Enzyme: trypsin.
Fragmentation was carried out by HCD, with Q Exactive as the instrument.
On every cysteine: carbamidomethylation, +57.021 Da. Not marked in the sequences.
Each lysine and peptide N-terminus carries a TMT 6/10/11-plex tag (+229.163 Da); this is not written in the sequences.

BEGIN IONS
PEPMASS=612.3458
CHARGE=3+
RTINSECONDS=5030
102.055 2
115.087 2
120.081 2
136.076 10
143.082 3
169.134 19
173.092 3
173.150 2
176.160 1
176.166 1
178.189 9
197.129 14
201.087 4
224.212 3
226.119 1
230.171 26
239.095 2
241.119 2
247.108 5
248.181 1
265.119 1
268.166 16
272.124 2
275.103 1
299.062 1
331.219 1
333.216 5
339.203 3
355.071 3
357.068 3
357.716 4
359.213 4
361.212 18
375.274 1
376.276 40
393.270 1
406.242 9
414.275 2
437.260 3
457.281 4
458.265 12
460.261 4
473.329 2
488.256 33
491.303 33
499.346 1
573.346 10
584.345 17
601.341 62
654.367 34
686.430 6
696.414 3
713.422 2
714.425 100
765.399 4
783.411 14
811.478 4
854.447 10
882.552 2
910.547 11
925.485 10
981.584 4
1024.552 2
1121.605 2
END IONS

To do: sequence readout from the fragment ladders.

For the precursor at m/z 612.3458 in charge state 3+, the neutral mass is 1834.016 Da.

y-ion ladder, read starting at the C-terminus, from H2O plus a proton (19.018):
y1 376.276: +357.258 = K(+229.16)
y2 491.303: +115.027 = D
y3 654.367: +163.064 = Y
y4 783.411: +129.044 = E
y5 854.447: +71.036 = A
y6 925.485: +71.038 = A
y7 1024.552: +99.067 = V
y8 1121.605: +97.053 = P
Subtract the last y ion from the whole peptide (MH+): 713.42 = an unread stretch

Series: b; read from: N-terminus; start: a proton (1.007):
b1 359.213: +358.206 = E with the terminal +229.16
b2 488.256: +129.043 = E
b3 601.341: +113.085 = L/I
b4 714.425: +113.084 = L/I
b5 811.478: +97.053 = P
b6 910.547: +99.069 = V
b7 981.584: +71.037 = A

Match: EEIIPVAAEYDK, calculated mass 1834.013 Da. The ladders do not distinguish L from I.

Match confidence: 0.99
Peak labels:
102.055 → E immonium
115.087 → int(AA-28)
136.076 → Y immonium
143.082 → int(AA)
169.134 → int(PV-28)
173.092 → int(AE-28)
197.129 → int(PV)
201.087 → int(AE)
230.171 → intact tag
268.166 → int(PVA)
272.124 → int(AAE)
331.219 → a1
339.203 → int(PVAA)
359.213 → b1
376.276 → y1
460.261 → a2
488.256 → b2
491.303 → y2
573.346 → a3
601.341 → b3
654.367 → y3
686.430 → a4
696.414 → b4-18
714.425 → b4
765.399 → y4-18
783.411 → y4
811.478 → b5
854.447 → y5
882.552 → a6
910.547 → b6
925.485 → y6
981.584 → b7
1024.552 → y7
1121.605 → y8